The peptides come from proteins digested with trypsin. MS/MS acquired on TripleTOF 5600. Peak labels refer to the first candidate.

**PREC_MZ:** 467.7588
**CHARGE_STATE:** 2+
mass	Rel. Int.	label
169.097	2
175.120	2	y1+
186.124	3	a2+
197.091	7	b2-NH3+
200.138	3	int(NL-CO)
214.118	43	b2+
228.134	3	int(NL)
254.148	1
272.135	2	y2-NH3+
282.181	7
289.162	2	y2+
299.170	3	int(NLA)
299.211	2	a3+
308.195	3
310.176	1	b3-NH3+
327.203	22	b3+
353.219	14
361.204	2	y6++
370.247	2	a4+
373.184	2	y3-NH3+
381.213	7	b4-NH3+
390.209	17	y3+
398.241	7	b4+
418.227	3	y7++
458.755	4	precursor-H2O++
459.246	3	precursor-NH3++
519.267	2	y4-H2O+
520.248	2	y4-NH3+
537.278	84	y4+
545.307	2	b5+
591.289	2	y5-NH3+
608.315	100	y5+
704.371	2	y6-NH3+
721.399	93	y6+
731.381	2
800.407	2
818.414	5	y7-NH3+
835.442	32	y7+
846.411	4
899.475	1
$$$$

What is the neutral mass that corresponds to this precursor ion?
M = (m/z − 1.00728) × 2 = 933.503 Da.

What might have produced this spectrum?
VNLAFTNR [very strong]